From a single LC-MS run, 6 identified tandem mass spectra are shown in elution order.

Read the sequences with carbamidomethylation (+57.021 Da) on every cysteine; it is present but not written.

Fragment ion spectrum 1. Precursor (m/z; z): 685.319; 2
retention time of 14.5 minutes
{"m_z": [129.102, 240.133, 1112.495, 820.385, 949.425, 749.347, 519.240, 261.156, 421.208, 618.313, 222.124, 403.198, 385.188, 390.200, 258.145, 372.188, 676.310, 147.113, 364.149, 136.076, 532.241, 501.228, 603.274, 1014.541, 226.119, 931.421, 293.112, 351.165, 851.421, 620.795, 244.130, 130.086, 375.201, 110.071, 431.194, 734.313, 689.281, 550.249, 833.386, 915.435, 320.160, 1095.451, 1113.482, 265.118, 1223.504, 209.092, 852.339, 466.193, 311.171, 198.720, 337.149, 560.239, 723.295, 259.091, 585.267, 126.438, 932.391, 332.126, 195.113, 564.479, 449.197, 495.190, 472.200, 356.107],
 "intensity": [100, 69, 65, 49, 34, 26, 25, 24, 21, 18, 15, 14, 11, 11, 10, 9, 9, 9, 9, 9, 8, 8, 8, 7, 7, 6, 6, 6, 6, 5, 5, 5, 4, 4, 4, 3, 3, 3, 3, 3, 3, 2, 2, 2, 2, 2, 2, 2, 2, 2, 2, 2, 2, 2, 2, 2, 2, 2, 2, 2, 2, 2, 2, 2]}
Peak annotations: 129.102 [y1-H2O] | 130.086 [y1-NH3] | 136.076 [imm Y] | 147.113 [y1] | 240.133 [b2-H2O] | 244.130 [y2-NH3] | 258.145 [b2] | 259.091 [internal EE] | 261.156 [y2] | 265.118 [internal YE-CO] | 293.112 [internal YE] | 332.126 [internal EAM] | 364.149 [internal YEA] | 372.188 [y3-H2O] | 390.200 [y3] | 403.198 [b3-H2O] | 421.208 [b3] | 431.194 [internal EAMV] | 472.200 [internal VEEN] | 495.190 [internal YEAM] | 501.228 [y4-H2O] | 519.240 [y4] | 532.241 [b4-H2O] | 550.249 [b4] | 603.274 [b5-H2O] | 618.313 [y5] | 620.795 [y10++] | 676.310 [precursor-H2O++] | 734.313 [b6-H2O] | 749.347 [y6] | 820.385 [y7] | 833.386 [b7-H2O] | 931.421 [y8-H2O] | 932.391 [y8-NH3] | 949.425 [y8] | 1095.451 [y9-NH3] | 1112.495 [y9]
Sequences that fit:
1. EKYEAMVEENK | 0.99

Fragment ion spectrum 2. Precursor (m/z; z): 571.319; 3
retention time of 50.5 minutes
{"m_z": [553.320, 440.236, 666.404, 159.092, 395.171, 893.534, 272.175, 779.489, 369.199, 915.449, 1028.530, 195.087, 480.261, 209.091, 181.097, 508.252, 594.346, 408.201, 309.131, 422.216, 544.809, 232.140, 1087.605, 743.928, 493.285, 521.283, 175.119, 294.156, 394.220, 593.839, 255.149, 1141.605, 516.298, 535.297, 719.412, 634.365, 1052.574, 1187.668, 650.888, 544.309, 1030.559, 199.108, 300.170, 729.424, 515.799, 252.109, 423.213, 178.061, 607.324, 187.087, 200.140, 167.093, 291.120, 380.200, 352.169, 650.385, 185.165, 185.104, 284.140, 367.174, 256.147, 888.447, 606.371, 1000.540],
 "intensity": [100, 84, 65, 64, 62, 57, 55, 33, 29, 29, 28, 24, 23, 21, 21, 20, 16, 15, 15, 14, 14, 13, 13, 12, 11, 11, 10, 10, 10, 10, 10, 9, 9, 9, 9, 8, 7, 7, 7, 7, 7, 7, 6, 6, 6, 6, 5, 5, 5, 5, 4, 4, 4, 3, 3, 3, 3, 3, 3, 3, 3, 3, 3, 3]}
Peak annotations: 159.092 [imm W] | 167.093 [internal GH-CO] | 175.119 [y1] | 185.104 [y3++] | 195.087 [internal GH] | 199.108 [a2] | 209.091 [b2-H2O] | 232.140 [y2] | 252.109 [internal HN] | 272.175 [internal WI-CO] | 284.140 [internal PW] | 294.156 [internal VGH] | 300.170 [internal WI] | 309.131 [internal GHN] | 352.169 [y3-NH3] | 369.199 [y3] | 395.171 [b3-H2O] | 408.201 [internal VGHN] | 422.216 [internal GHNL] | 423.213 [y4-NH3] | 440.236 [y4] | 508.252 [b4-H2O] | 515.799 [y9++] | 544.309 [y10++] | 553.320 [y5] | 593.839 [y11++] | 607.324 [b5-H2O] | 650.385 [y12++] | 666.404 [y6] | 779.489 [y7] | 893.534 [y8] | 915.449 [b8-H2O] | 1028.530 [b9-H2O] | 1087.605 [y10] | 1141.605 [b10-H2O]
Sequences that fit:
1. EPWIVGHNLLIAHGR | 0.99

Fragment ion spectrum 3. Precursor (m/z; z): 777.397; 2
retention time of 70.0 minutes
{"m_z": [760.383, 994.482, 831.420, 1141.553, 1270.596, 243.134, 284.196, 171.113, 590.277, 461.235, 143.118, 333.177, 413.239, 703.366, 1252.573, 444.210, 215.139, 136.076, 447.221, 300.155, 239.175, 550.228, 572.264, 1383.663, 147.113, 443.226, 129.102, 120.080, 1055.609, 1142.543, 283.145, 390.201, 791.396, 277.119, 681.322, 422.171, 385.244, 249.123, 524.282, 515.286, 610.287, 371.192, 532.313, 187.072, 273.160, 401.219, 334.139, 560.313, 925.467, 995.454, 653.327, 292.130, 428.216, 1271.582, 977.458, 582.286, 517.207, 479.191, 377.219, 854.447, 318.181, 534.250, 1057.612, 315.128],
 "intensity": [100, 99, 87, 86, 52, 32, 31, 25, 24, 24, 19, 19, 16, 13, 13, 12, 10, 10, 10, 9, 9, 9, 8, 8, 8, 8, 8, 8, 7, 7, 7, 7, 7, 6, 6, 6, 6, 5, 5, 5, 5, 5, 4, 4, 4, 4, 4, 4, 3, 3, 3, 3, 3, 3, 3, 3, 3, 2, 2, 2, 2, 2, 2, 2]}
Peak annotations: 120.080 [imm F] | 129.102 [y1-H2O] | 136.076 [imm Y] | 143.118 [a2] | 147.113 [y1] | 171.113 [b2] | 187.072 [internal GE] | 215.139 [internal IE-CO] | 243.134 [internal IE] | 249.123 [internal EF-CO] | 277.119 [internal EF] | 284.196 [b3] | 292.130 [internal YAG] | 300.155 [internal GLE] | 315.128 [internal EQG] | 333.177 [y3] | 371.192 [internal LEQ] | 385.244 [a4] | 390.201 [internal IEF] | 413.239 [b4] | 428.216 [internal GLEQ] | 443.226 [y4-H2O] | 444.210 [y4-NH3] | 461.235 [y4] | 532.313 [a5] | 560.313 [b5] | 572.264 [y5-H2O] | 590.277 [y5] | 703.366 [y6] | 760.383 [y7] | 831.420 [y8] | 977.458 [y9-NH3] | 994.482 [y9] | 1141.553 [y10] | 1252.573 [y11-H2O] | 1270.596 [y11]
Sequences that fit:
1. GLIEFYAGLEQGEK | 0.99

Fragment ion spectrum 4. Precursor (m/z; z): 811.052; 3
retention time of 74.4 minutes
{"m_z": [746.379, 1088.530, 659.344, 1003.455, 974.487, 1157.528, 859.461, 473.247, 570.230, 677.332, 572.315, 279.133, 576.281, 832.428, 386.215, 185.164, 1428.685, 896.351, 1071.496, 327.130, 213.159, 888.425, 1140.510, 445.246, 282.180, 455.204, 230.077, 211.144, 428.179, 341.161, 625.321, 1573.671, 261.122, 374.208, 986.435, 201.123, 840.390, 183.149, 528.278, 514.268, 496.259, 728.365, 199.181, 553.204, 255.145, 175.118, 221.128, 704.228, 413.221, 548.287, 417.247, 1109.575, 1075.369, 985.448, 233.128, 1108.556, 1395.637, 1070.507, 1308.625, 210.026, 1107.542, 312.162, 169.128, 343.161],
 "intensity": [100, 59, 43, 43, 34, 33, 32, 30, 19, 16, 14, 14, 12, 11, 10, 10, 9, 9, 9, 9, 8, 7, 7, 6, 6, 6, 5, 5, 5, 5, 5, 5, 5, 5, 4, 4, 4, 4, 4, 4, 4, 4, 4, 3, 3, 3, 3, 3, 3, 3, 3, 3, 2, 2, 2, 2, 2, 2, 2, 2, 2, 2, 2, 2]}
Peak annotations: 175.118 [y1] | 183.149 [internal PL-CO] | 201.123 [internal LS] | 211.144 [internal PL] | 230.077 [internal ND] | 233.128 [a2] | 255.145 [y2-NH3] | 261.122 [b2] | 282.180 [internal PLA] | 312.162 [y3-NH3] | 327.130 [internal PND] | 341.161 [internal PGW] | 343.161 [internal NDL] | 374.208 [b3] | 386.215 [y4] | 413.221 [internal PLAM] | 417.247 [a4] | 428.179 [internal TPND] | 445.246 [b4] | 455.204 [internal PGWN] | 473.247 [y5] | 514.268 [internal PLAMT] | 548.287 [a5] | 570.230 [internal PGWND] | 572.315 [y6] | 576.281 [b5] | 659.344 [y7] | 677.332 [b6] | 728.365 [y8-H2O] | 746.379 [y8] | 859.461 [y9] | 888.425 [b8] | 974.487 [y10] | 985.448 [b9-H2O] | 986.435 [b9-NH3] | 1003.455 [b9] | 1071.496 [y11-NH3] | 1088.530 [y11] | 1140.510 [b11-NH3] | 1157.528 [b11] | 1428.685 [y14]
Sequences that fit:
1. YPLAMTPNDPGWNDLSSVSGGPR | 0.99

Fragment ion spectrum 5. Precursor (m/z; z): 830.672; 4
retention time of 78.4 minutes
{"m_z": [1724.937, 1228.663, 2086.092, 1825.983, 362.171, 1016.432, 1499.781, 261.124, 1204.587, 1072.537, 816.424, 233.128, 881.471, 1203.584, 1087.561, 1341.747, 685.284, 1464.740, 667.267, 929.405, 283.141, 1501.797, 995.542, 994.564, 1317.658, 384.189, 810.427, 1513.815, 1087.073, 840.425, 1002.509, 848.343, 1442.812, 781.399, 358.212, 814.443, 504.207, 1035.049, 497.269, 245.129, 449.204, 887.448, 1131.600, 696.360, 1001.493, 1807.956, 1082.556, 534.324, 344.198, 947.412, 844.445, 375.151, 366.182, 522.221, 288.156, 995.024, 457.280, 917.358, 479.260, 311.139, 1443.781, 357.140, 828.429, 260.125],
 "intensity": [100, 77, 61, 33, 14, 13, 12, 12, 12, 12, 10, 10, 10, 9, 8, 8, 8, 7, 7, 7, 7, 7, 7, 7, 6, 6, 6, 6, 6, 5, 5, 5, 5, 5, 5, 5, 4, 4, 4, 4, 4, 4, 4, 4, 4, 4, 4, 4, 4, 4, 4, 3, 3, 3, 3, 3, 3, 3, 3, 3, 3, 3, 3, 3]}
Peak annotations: 233.128 [internal PY-CO] | 260.125 [b3] | 261.124 [internal PY] | 283.141 [internal PNA] | 288.156 [internal SLS] | 311.139 [internal FY] | 357.140 [b4-H2O] | 362.171 [internal PYT] | 375.151 [b4] | 384.189 [internal TPNA] | 449.204 [internal SPYT] | 497.269 [internal PNATL] | 504.207 [b5-H2O] | 522.221 [b5] | 534.324 [y5] | 667.267 [b6-H2O] | 685.284 [b6] | 810.427 [y7] | 814.443 [y15++] | 848.343 [b7] | 881.471 [y8] | 929.405 [b8-H2O] | 947.412 [b8] | 994.564 [y9] | 995.024 [y18++] | 1016.432 [b9-H2O] | 1035.049 [y19-NH3++] | 1087.073 [y20++] | 1131.600 [y10] | 1228.663 [y11] | 1341.747 [y12] | 1442.812 [y13] | 1464.740 [y26-NH3++] | 1513.815 [y14] | 1724.937 [y16] | 1807.956 [y17-H2O] | 1825.983 [y17] | 2086.092 [y19]
Sequences that fit:
1. SATDFYYVSLSPYTPNATLPHLAFESATKK | 0.99

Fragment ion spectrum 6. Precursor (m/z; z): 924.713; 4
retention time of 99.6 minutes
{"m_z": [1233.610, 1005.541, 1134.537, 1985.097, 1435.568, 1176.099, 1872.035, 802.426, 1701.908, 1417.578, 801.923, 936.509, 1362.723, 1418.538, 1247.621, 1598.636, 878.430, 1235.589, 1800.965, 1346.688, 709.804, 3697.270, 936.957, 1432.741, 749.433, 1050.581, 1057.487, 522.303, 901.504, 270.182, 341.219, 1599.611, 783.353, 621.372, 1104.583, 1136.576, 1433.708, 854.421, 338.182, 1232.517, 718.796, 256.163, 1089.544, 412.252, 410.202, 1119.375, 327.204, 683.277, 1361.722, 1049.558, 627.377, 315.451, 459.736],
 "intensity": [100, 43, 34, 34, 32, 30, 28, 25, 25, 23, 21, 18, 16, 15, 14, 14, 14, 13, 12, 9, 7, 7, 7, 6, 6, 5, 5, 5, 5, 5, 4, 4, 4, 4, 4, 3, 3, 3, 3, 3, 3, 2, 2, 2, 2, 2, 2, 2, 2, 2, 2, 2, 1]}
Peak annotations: 256.163 [internal VVG] | 270.182 [internal AVV] | 327.204 [internal AVVG] | 338.182 [y2] | 341.219 [internal VGLA] | 412.252 [internal QVAL] | 522.303 [y4] | 621.372 [y5] | 683.277 [b6] | 749.433 [y6] | 801.923 [y14++] | 802.426 [y14++ 13C] | 936.509 [y17++] | 1136.576 [y9] | 1233.610 [y10] | 1361.722 [y11] | 1417.578 [b13-H2O] | 1418.538 [b13-NH3] | 1432.741 [y12] | 1435.568 [b13] | 1598.636 [b14] | 1701.908 [y15] | 1800.965 [y16] | 1872.035 [y17] | 1985.097 [y18]
Sequences that fit:
1. EAM[Oxidation]STFDHSDLNAYLLAVVGLAKPEEEQVALYR | 0.99

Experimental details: Species: Sordaria macrospora. The sample: strain: R19027 (wild type); genotype: wild type; genome: PRJNA391581; material: mycelium; time: 7 days; medium: BMM liquid medium; method: trypsin digestion, pH 8. Digestion enzyme: trypsin.